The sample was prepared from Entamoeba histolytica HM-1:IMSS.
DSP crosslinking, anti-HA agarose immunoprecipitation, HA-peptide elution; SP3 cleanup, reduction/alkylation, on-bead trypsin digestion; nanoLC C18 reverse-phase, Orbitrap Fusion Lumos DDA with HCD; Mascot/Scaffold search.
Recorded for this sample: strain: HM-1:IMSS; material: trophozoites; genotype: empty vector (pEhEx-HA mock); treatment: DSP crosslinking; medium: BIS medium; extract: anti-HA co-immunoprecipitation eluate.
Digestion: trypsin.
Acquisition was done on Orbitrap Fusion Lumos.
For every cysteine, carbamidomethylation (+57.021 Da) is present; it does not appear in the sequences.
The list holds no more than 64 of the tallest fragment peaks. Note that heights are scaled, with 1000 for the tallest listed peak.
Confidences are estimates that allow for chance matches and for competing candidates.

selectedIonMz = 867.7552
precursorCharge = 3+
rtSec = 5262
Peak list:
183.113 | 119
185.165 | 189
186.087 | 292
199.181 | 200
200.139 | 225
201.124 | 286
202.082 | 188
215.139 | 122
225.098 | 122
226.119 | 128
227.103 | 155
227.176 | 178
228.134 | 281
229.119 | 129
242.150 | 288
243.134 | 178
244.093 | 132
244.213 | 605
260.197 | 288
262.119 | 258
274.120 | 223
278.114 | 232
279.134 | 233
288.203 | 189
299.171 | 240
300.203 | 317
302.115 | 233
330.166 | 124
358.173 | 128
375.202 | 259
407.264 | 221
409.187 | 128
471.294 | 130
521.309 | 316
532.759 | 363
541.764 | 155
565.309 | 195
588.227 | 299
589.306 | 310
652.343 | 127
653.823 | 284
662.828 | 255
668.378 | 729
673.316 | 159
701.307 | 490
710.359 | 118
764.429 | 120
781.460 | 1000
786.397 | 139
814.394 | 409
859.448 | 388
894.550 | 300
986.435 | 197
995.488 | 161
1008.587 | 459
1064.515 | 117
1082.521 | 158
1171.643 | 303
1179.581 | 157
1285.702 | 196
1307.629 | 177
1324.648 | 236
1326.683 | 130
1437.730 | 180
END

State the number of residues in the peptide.
A total of 22 residues.

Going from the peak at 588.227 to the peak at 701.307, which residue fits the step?
A gap of 113.080 fits leucine or isoleucine (L/I), residue mass 113.084.

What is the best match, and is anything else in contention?
1. NDKDDILGDENSNYNIIFNFLK (0.99)

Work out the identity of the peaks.
202.082 -> a2, 260.197 -> y2, 358.173 -> b3, 375.202 -> internal IFN, 407.264 -> y3, 409.187 -> internal FNF, 521.309 -> y4, 588.227 -> b5, 668.378 -> y5, 673.316 -> a6, 701.307 -> b6, 764.429 -> y6-NH3, 781.460 -> y6, 786.397 -> a7, 814.394 -> b7, 894.550 -> y7, 986.435 -> b9, 1008.587 -> y8, 1171.643 -> y9, 1285.702 -> y10

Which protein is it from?
Uncharacterized protein (EHI_013240, C4LX90), residues 1388 to 1409.

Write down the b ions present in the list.
b3, b5, b6, b7 and b9.